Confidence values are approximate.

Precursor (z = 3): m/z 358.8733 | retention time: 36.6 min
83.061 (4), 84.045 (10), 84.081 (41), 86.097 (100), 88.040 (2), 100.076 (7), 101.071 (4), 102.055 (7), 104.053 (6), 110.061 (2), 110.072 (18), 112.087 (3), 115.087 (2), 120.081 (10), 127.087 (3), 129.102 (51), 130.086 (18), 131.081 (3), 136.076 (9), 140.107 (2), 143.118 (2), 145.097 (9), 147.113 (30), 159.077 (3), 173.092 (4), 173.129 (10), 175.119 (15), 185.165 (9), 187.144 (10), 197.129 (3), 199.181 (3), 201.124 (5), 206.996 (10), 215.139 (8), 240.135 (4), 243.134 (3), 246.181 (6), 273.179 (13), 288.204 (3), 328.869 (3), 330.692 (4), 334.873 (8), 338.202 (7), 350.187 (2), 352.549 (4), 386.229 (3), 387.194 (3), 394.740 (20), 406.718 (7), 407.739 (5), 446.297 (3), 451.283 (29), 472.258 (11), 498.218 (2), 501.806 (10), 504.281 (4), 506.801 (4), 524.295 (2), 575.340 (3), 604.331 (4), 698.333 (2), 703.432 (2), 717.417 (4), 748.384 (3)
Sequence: LEEKESLVK
Confidence in the match: high, 99%
Also possible: none
Mass error: +1.1 ppm
Protein: Protein CIP2A (CIP2A, Q8TCG1)
Precursor neutral mass: 1073.598 Da
Peak labels:
83.061 4 ?
84.045 10 immonium E-H2O
84.081 41 immonium K-NH3
86.097 100 immonium L/I
88.040 2 ?
100.076 7 ?
101.071 4 ?
102.055 7 immonium E
104.053 6 ?
110.061 2 ?
110.072 18 ?
112.087 3 ?
115.087 2 ?
120.081 10 ?
127.087 3 ?
129.102 51 y1-H2O
130.086 18 y1-NH3
131.081 3 ?
136.076 9 ?
140.107 2 ?
143.118 2 ?
145.097 9 ?
147.113 30 y1
159.077 3 ?
173.092 4 ?
173.129 10 ?
175.119 15 ?
185.165 9 ?
187.144 10 ?
197.129 3 ?
199.181 3 ?
201.124 5 ?
206.996 10 ?
215.139 8 a2
240.135 4 ?
243.134 3 b2
246.181 6 y2
273.179 13 ?
288.204 3 ?
328.869 3 ?
330.692 4 ?
334.873 8 ?
338.202 7 ?
350.187 2 ?
352.549 4 ?
386.229 3 ?
387.194 3 ?
394.740 20 ?
406.718 7 ?
407.739 5 y7-H2O^2+
446.297 3 y4
451.283 29 ?
472.258 11 y8-H2O^2+
498.218 2 ?
501.806 10 ?
504.281 4 ?
506.801 4 ?
524.295 2 ?
575.340 3 y5
604.331 4 ?
698.333 2 b6-H2O
703.432 2 y6
717.417 4 ?
748.384 3 ?

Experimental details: Species listed for the study: Homo sapiens and Mus musculus. The digestion used trypsin. The data come from Q Exactive.